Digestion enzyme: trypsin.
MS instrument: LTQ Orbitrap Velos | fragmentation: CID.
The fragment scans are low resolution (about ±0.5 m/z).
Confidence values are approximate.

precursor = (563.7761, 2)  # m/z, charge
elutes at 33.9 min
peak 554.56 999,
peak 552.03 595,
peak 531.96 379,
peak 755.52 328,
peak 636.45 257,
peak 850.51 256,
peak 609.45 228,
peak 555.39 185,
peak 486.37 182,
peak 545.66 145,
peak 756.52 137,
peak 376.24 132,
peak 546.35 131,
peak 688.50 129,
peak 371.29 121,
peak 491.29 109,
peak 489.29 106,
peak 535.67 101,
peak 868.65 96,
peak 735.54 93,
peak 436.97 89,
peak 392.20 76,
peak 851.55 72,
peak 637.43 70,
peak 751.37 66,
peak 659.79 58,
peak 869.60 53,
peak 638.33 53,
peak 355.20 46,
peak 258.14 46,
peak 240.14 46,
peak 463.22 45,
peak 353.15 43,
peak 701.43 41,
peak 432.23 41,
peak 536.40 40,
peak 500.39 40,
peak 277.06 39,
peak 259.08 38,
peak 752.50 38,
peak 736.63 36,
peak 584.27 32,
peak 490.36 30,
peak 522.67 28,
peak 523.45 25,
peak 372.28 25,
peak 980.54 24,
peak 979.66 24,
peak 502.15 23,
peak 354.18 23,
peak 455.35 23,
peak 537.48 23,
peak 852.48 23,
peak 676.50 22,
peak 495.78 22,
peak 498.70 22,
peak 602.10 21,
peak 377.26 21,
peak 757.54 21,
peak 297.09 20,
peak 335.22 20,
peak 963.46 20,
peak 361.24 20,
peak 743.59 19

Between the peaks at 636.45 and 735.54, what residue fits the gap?
The residue mass of valine (V) is 99.07, which matches the gap of 99.09.

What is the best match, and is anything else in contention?
M(+15.99)EDVFLTQK (99%)

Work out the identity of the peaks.
554.56 is precursor-H2O^2 | 636.45 is y5 | 850.51 is y7 | 376.24 is y3 | 491.29 is b4 | 489.29 is y4 | 735.54 is y6 | 392.20 is b3 | 851.55 is y7 M+1 | 637.43 is y5 M+1 | 751.37 is b6 | 638.33 is b5 | 463.22 is a4 | 277.06 is b2 | 752.50 is b6 M+1 | 736.63 is y6 M+1 | 980.54 is b8 | 979.66 is y8 | 852.48 is b7 | 377.26 is y3 M+1 | 963.46 is b8-NH3